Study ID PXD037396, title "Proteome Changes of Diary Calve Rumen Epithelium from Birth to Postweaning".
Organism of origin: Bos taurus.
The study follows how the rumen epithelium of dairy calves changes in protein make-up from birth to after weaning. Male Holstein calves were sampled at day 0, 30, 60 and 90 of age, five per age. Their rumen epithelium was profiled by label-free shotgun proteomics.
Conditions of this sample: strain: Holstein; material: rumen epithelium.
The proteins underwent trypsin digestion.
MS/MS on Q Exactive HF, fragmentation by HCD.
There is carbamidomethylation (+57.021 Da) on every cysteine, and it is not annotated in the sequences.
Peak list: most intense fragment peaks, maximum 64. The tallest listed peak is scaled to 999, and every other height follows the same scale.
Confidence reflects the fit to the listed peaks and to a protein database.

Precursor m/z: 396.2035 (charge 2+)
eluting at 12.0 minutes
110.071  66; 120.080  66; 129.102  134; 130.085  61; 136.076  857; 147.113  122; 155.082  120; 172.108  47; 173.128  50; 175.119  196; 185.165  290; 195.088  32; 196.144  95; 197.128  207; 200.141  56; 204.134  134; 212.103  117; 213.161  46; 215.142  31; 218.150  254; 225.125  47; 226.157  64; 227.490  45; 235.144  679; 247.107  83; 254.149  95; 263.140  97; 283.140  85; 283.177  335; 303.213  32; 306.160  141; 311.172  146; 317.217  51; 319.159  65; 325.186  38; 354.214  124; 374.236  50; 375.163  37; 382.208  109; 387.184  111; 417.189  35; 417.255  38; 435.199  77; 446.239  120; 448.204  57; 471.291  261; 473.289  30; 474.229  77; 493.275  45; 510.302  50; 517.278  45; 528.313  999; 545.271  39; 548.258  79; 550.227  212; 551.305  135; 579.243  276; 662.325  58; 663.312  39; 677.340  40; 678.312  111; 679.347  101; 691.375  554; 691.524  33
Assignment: LVMEDGK
Certainty: fairly confident, 90%
Modifications: none
Chemical formula: C33H58N8O12S
Calculated monoisotopic mass: 790.3895 Da
Mass error: +3.7 ppm
Backbone bonds with an ion: 6 of 6
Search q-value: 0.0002
Taxon: Bos taurus
Order not shown by the fragments: none
Annotation: 185.165 a2, 579.243 y5, 129.102 y1-18, 204.134 y2, 147.113 y1, 678.312 y6, 319.159 y3, 130.085 y1-17, 448.204 y4, 213.161 b2